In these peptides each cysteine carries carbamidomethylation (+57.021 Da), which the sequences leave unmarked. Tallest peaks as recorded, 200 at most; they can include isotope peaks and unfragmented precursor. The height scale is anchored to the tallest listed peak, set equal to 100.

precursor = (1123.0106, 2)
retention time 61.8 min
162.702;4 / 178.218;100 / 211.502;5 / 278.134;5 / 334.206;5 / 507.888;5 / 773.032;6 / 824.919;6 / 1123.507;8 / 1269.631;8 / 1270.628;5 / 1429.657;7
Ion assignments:
- 1269.631: y11
- 1429.657: y12
- 1270.628: y11 isotope
Proposed sequence: DAGGK(+114.04)SWCPDCVQAEPVVR (60%)
Observed mass: 2244.007 Da

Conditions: The sample was obtained from Homo sapiens. Sample details: strain: HEK293T; material: cells; genotype: mysterin ATPase mutant (K2426A/K2775A) overexpression; extract: K-ε-GG ubiquitin remnant peptide enrichment. Proteolysis: trypsin. Data were collected with HCD fragmentation on Orbitrap Fusion Lumos.